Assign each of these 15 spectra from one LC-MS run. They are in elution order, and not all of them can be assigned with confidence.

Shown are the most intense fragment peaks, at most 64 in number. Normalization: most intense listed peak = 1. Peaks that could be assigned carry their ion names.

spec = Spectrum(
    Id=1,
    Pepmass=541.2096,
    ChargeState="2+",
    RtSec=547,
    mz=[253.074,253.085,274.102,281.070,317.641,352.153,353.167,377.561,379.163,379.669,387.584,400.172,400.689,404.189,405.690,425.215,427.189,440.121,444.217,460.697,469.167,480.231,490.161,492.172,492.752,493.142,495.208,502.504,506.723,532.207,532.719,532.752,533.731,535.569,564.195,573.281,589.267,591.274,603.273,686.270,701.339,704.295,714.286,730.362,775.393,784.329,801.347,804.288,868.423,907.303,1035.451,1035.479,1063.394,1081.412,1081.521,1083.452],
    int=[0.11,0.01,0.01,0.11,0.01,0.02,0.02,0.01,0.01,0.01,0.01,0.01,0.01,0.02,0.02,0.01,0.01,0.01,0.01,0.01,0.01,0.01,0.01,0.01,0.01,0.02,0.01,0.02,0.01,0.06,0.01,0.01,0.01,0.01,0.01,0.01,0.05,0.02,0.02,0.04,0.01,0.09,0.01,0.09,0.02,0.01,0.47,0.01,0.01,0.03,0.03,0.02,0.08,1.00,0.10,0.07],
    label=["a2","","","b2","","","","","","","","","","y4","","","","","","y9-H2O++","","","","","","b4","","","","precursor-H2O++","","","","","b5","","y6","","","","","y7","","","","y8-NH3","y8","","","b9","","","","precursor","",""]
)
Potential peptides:
* C(+39.99)HPDANGGDR: 75%

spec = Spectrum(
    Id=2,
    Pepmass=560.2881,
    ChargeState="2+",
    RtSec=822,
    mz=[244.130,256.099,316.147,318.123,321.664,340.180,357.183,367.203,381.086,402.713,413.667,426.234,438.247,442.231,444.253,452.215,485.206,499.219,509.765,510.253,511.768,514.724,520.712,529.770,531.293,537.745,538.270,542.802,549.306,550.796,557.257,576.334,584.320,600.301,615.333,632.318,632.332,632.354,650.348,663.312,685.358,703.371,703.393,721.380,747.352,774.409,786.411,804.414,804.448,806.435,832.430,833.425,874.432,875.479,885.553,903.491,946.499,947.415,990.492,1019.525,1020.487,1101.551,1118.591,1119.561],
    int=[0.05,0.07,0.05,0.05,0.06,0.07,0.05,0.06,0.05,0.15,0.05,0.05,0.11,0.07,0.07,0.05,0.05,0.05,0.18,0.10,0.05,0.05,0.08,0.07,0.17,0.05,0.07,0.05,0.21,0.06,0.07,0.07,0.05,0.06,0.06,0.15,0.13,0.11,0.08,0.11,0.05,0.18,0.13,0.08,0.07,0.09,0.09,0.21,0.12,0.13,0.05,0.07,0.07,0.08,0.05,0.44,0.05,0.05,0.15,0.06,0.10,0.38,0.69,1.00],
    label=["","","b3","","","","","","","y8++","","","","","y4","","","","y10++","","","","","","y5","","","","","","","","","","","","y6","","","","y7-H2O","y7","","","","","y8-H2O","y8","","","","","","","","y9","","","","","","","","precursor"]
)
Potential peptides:
* TDVTATSST(-18.01)VR: 40%
* TDVTATSS(-18.01)TVR: 30%
* TDVTAT(-18.01)SSTVR: 5%
* TDVTATS(-18.01)STVR: 5%
Too few site-determining ions to place the modification firmly.

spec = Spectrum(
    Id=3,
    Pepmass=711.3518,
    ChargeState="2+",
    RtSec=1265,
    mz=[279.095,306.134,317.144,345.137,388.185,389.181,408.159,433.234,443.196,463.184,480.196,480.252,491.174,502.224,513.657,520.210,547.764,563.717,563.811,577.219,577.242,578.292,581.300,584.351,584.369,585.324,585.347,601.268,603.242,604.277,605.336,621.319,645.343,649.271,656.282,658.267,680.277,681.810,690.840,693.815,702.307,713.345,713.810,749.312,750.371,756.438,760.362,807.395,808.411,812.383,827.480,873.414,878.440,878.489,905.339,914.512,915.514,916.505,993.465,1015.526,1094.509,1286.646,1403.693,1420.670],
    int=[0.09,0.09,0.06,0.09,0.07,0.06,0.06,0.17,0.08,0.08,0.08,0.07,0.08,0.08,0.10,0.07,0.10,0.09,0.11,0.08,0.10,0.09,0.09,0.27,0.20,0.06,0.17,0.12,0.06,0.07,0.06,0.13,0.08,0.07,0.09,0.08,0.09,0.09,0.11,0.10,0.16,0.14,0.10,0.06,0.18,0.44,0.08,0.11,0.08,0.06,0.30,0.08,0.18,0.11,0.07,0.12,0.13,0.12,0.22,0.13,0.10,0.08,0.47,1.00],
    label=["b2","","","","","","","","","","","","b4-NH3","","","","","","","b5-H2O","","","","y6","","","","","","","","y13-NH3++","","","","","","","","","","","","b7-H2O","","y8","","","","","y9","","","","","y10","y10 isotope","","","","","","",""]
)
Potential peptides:
* YDQTSATAPGLAAR: 90%
Explained intensity: 20% | Bonds covered: 5 of 13 | Termini: one end was not made by the enzyme | Order not fixed by the main ion series: Y1-D2, Q3-T4, T7-A8, P9-R14

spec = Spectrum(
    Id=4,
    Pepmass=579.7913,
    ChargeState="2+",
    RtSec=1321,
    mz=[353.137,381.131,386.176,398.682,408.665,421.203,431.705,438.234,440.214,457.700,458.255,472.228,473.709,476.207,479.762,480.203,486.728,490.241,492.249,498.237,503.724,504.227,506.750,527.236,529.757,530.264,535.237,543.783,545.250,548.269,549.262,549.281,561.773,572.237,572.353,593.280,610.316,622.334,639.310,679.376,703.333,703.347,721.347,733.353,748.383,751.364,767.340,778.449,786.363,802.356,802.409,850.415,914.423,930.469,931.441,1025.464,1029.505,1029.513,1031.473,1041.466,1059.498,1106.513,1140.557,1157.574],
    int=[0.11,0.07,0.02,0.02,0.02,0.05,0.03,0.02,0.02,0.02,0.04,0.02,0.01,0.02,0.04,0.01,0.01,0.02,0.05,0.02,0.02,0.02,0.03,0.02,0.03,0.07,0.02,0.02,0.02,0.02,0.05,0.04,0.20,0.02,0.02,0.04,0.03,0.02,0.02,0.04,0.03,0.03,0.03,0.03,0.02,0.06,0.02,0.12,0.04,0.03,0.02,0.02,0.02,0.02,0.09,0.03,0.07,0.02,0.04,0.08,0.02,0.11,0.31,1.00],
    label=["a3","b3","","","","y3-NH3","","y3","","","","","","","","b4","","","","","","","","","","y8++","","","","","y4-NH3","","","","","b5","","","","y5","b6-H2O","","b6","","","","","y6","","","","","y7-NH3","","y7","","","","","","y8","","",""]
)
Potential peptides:
* VQEVLQQYK, carrying an aluminium ion in place of three protons (+23.958 Da) at an undetermined site: 90%

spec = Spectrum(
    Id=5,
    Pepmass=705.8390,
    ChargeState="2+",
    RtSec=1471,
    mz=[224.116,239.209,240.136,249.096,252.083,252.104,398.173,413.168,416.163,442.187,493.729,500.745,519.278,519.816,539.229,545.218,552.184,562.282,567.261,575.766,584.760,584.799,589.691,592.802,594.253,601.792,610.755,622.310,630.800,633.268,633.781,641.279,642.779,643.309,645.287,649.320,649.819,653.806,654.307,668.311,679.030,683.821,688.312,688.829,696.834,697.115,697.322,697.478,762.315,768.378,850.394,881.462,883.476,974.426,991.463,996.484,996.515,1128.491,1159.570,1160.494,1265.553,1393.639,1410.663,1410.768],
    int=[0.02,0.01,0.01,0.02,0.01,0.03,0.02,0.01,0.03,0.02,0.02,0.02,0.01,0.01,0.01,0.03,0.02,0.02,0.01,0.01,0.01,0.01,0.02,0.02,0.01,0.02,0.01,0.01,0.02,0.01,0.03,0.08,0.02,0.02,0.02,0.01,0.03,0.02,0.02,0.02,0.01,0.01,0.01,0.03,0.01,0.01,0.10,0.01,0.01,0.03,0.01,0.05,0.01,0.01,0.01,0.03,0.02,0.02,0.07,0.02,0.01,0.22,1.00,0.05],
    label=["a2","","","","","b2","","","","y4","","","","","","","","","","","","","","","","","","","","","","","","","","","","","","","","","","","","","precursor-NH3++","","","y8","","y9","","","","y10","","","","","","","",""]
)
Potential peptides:
* NHYDIGVAVGTDK plus a sodium ion in place of a proton (+21.982 Da), site not determined: 40%

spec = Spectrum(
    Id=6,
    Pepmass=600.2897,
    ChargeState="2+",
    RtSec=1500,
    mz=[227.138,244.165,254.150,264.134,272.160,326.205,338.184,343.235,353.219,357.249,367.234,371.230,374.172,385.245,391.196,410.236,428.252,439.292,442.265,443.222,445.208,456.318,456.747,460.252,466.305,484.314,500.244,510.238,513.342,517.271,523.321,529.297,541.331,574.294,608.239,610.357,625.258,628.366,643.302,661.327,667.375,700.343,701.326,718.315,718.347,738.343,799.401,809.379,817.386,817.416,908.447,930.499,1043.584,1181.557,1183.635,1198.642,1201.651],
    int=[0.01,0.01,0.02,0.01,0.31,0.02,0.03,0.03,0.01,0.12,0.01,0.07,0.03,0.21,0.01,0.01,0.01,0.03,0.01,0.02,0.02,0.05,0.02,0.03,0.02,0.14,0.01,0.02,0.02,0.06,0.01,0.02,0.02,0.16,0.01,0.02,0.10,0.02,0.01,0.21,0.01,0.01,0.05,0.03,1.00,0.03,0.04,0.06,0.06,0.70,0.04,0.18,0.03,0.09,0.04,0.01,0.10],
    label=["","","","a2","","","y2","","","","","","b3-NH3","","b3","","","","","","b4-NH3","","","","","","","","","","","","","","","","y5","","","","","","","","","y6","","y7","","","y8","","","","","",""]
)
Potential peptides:
* QYVAIN(+0.98)GDYR: 90%
Explained intensity: 8% | Bonds covered: 5 of 9 | Order not fixed by the main ion series: Q1-Y2, N6-D8, Y9-R10

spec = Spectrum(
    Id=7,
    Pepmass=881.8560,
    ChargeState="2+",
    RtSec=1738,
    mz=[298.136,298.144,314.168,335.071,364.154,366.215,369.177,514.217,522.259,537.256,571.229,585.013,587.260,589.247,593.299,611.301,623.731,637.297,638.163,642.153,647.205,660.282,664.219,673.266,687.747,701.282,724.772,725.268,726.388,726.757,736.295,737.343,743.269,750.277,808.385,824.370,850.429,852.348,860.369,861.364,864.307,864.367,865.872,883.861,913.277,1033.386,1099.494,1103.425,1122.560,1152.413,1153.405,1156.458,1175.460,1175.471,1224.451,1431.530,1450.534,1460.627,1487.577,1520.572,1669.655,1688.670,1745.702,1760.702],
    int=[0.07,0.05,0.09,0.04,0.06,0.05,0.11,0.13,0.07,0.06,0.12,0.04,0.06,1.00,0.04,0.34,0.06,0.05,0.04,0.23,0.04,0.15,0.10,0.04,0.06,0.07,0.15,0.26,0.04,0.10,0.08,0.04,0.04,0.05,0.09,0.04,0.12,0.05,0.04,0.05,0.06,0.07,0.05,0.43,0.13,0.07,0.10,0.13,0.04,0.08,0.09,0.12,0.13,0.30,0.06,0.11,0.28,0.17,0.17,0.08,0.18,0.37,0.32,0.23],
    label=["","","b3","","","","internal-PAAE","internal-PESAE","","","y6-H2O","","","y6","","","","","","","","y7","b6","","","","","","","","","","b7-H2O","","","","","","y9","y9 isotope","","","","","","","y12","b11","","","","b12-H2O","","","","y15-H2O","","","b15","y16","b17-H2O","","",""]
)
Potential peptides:
* ELAPEAPAAEAAPESAEG + an iron(III) ion in place of three protons (+52.911 Da) (site open): 40%

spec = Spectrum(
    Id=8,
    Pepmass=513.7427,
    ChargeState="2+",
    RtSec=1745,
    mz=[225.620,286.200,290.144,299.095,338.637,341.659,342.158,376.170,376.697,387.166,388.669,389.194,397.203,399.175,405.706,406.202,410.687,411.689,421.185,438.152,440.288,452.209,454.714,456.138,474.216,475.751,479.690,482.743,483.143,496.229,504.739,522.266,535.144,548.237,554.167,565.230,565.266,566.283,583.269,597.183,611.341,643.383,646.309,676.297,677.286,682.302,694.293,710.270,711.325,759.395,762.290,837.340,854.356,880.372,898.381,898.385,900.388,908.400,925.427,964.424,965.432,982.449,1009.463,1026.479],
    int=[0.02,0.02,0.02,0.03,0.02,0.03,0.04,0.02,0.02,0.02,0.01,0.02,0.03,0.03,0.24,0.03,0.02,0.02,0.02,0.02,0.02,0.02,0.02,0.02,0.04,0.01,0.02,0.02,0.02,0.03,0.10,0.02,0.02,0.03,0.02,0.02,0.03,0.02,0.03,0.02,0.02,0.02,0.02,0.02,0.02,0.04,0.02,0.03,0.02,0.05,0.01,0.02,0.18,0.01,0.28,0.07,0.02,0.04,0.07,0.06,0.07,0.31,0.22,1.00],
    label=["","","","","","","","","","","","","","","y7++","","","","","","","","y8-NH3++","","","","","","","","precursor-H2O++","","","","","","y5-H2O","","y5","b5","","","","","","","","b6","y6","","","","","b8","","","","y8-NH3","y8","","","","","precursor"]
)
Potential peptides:
* TDVQDIIGK and a calcium ion in place of two protons (+37.947 Da), position not fixed by the fragments: 90%

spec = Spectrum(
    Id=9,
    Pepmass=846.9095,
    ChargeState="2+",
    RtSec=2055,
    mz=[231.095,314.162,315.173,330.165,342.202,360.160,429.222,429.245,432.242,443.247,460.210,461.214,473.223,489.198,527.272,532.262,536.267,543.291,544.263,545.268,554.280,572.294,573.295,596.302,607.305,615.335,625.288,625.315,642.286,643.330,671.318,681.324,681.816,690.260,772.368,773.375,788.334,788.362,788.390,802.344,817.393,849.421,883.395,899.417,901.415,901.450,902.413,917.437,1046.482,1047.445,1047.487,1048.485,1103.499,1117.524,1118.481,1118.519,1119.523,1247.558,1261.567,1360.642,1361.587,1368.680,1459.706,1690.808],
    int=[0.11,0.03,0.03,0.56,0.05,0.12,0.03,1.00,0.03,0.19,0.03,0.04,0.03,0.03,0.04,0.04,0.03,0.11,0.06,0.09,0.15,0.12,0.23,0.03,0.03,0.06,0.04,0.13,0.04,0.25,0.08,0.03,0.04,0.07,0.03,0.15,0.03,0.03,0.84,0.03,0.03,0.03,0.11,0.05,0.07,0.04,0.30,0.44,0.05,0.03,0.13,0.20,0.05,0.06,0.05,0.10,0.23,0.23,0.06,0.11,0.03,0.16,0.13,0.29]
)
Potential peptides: no confident match

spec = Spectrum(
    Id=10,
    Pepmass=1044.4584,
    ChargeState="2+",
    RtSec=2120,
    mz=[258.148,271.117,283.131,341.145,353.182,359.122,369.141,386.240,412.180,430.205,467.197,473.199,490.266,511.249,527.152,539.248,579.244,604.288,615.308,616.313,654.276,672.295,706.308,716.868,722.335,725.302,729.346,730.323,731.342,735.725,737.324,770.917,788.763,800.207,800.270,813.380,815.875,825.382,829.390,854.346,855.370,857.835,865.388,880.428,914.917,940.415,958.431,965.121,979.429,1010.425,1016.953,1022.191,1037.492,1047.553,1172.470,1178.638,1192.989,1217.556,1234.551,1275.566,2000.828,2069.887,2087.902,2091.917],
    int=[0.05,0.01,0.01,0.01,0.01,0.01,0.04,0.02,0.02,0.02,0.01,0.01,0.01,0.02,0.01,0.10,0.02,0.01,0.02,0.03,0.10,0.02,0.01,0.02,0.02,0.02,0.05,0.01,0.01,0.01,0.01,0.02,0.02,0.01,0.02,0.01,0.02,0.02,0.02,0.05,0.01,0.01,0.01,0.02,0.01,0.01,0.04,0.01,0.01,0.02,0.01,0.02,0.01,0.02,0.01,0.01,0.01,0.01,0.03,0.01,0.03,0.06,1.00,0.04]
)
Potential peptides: no peptide assigned

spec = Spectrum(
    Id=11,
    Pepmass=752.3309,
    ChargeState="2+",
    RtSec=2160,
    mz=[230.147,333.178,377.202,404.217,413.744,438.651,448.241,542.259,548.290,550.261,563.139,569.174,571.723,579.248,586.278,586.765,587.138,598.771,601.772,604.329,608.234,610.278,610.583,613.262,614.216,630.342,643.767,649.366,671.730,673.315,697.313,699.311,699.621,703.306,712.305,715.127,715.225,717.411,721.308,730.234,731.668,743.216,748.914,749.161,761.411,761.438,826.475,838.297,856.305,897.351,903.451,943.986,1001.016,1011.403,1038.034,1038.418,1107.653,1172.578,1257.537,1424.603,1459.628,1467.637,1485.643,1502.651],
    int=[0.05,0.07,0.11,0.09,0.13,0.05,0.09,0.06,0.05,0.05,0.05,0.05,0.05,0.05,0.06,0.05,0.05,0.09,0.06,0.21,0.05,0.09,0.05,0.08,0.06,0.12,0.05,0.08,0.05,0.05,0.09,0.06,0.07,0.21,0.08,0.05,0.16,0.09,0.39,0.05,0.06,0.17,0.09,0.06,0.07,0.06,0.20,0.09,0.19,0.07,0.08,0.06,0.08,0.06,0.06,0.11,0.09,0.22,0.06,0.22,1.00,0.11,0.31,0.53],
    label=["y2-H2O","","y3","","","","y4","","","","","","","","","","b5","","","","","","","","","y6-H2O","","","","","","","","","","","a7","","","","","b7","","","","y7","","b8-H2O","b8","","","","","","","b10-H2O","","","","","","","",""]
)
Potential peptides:
* DMNSDGVISLAETK with an aluminium ion in place of three protons (+23.958 Da); the site is not settled: 40%

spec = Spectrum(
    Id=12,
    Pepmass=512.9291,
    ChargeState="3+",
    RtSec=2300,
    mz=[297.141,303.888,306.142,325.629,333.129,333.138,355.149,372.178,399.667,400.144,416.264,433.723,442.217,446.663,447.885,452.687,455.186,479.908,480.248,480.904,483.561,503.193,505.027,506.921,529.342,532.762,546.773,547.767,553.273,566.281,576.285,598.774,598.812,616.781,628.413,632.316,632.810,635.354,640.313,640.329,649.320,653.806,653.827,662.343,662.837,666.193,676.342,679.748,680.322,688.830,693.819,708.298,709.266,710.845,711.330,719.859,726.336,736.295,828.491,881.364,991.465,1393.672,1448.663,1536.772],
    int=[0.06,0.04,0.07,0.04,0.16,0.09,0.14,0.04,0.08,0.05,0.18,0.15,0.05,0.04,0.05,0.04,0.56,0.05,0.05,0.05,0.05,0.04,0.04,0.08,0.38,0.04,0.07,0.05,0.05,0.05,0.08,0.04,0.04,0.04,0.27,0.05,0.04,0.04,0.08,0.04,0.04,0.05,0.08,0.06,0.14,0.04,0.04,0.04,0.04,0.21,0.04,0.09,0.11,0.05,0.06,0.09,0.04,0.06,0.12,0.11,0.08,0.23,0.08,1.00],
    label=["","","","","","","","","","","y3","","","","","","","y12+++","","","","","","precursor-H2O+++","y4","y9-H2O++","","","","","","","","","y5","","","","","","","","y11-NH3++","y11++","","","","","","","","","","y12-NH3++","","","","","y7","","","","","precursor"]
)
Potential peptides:
* VNQLTDAEVLQIR plus a potassium ion in place of a proton (+37.956 Da), site not determined: 40%

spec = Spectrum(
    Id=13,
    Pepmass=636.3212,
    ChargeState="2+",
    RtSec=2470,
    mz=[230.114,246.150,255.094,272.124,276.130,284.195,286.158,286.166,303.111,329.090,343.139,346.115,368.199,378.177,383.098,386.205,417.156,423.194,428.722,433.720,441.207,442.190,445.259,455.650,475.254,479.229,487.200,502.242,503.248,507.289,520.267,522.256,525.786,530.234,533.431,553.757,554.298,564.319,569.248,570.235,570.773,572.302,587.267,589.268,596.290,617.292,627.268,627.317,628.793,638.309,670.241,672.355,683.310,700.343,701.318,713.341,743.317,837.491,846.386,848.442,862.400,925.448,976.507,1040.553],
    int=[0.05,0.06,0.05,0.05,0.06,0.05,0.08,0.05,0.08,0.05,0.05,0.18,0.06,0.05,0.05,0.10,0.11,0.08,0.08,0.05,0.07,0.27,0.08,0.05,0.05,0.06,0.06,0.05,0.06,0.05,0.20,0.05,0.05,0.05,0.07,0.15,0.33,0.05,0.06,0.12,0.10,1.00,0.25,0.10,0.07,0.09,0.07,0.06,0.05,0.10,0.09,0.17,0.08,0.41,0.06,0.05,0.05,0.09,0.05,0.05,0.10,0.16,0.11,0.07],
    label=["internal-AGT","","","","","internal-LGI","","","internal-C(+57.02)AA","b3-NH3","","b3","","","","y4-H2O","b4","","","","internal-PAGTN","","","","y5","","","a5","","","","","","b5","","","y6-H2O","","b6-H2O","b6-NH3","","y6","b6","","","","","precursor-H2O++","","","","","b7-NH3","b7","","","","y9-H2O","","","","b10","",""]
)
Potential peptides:
* NC(+57.02)AALGIPAGTNI: 99%
Explained intensity: 50% | Bonds covered: 7 of 12 | Termini: one end was not made by the enzyme | Order not fixed by the main ion series: N1-A3, A9-G10, T11-I13

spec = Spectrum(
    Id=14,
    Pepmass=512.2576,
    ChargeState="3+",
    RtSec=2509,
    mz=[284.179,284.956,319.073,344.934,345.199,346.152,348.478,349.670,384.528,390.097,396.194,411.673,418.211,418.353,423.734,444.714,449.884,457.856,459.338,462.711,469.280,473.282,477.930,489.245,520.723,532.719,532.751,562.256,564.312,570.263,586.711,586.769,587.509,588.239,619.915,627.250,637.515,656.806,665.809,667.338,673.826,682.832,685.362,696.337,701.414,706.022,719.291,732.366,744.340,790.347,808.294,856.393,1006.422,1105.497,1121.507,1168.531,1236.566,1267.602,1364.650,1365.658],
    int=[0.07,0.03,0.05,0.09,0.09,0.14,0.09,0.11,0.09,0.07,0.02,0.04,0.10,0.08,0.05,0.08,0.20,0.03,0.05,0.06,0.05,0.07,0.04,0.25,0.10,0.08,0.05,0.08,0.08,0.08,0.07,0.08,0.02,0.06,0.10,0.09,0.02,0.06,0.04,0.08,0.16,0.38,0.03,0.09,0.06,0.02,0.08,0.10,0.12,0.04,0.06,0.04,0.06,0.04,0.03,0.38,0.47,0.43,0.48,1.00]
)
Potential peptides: no peptide assigned

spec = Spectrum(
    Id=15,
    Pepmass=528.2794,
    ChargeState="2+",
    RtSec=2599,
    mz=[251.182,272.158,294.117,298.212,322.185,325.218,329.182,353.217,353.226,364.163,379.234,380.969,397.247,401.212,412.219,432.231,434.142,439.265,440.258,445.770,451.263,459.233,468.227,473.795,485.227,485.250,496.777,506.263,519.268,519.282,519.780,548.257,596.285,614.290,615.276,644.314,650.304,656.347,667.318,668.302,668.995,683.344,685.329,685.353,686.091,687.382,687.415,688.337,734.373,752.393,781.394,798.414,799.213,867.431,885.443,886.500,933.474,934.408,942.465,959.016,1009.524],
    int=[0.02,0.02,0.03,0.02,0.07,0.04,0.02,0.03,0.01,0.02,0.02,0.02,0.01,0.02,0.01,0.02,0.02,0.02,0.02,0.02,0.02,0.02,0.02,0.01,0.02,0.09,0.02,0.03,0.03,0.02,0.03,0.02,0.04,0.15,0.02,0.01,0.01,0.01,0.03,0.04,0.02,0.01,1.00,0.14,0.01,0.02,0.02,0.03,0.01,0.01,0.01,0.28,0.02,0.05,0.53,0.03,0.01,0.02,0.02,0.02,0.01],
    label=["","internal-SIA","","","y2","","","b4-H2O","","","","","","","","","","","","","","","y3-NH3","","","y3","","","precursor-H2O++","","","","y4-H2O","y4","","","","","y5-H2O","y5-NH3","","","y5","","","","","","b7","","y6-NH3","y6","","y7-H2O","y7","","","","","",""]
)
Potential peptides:
* GLSIAEYFR: 99%
Explained intensity: 72% | Bonds covered: 6 of 8 | Termini: one end was not made by the enzyme | Order not fixed by the main ion series: G1-L2, F8-R9

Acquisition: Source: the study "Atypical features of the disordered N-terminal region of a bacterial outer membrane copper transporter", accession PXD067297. The biological source of the sample is Caulobacter vibrioides NA1000. Sample conditions: strain: NA1000; medium: PYE. The proteins underwent trypsin digestion. The mass spectrometer was timsTOF Pro.